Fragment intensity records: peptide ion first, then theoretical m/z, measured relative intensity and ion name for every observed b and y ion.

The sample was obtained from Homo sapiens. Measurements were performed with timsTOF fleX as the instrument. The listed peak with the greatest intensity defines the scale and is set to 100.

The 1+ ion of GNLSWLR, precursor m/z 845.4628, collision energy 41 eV
372.188 100 b4
474.282 89 y3
558.267 44 b5
671.351 96 b6
674.398 33 y5

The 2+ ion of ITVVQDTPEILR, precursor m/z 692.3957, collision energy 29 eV
314.207 63 b3
401.287 27 y3
413.276 59 b4
541.334 85 b5
627.382 75 y5
656.361 87 b6
728.430 55 y6
757.409 65 b7
843.457 93 y7
971.516 100 y8
1070.584 90 y9
1096.589 42 b10
1169.652 42 y10

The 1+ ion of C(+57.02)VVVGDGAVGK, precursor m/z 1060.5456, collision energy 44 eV
431.261 43 y5
546.288 41 y6
603.310 77 y7
687.313 100 b7
702.378 46 y8
758.350 86 b8
801.446 59 y9
857.419 58 b9
914.440 47 b10

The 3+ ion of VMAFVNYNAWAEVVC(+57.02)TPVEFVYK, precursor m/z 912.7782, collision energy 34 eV
571.781 95 y9++
621.315 100 y10++
1142.555 20 y9
1144.556 66 y19++
1241.624 59 y10
1495.704 42 b13
1594.772 66 b14

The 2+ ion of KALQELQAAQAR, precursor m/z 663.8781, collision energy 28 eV
445.252 99 y4
516.289 100 y5
570.325 70 b5
644.347 59 y6
757.432 60 y7
886.474 71 y8
1014.533 31 y9
1127.617 69 y10

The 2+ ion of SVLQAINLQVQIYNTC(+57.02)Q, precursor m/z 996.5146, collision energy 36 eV
307.107 100 y2
499.287 79 b5
522.198 66 y4
612.372 93 b6
685.261 62 y5
798.345 63 y6
839.499 18 b8
967.557 28 b9
1025.472 30 y8
1153.531 30 y9
1194.684 63 b11
1266.615 13 y10

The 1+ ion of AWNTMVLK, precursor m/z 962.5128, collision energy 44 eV
260.197 100 y2
473.214 33 b4
490.306 72 y4
591.353 15 y5
703.323 62 b6
705.396 69 y6
816.407 33 b7

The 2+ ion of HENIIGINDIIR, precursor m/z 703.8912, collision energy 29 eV
267.109 59 b2
381.152 74 b3
401.287 67 y3
494.236 36 b4
607.320 88 b5
630.357 71 y5
777.425 100 b7
800.462 66 y7
913.547 37 y8
1006.495 15 b9
1232.663 56 b11

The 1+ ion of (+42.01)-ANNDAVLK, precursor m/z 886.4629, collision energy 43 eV
359.265 73 y3
457.168 45 b4
528.205 100 b5
545.329 28 y5
627.273 69 b6
659.372 26 y6
740.357 48 b7
773.415 9 y7

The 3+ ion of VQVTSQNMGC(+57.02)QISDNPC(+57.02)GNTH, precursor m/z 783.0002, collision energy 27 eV
228.134 32 b2
257.124 63 y2
343.140 100 y6++
371.167 50 y3
400.161 50 y7++
428.189 51 y4
428.250 28 b4
457.675 84 y8++
501.191 59 y9++
515.282 25 b5
557.733 53 y10++
588.219 28 y5
621.762 36 y11++
643.341 35 b6
685.272 66 y6
730.288 27 y13++
757.384 31 b7
795.808 34 y14++
799.315 42 y7
852.830 59 y15++
888.424 46 b8
914.342 26 y8
916.859 45 y16++
945.446 32 b9
960.375 41 y17++
1001.374 54 y9
1010.899 28 y18++
1060.433 37 y19++
1105.476 29 b10
1114.458 23 y10
1233.535 20 b11
1242.517 6 y11
1346.619 47 b12
1402.547 8 y12

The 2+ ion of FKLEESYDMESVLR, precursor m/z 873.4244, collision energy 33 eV
518.297 84 b4
647.340 100 b5
734.372 72 b6
734.387 78 y6
849.413 100 y7
1099.509 79 y9
1228.551 62 y10
1357.594 62 y11
1359.577 74 b11
1458.646 74 b12
1470.678 67 y12

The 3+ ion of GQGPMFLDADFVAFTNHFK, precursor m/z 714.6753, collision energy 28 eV
294.181 25 y2
618.270 34 b6
646.331 22 y5
648.822 74 y11++
706.336 37 y12++
731.354 39 b7
762.878 60 y13++
793.399 23 y6
836.412 61 y14++
864.436 30 y7
901.932 52 y15++
950.459 100 y16++
963.505 24 y8
978.969 42 y17++
998.457 7 b18++
1110.573 41 y9
1179.514 13 b11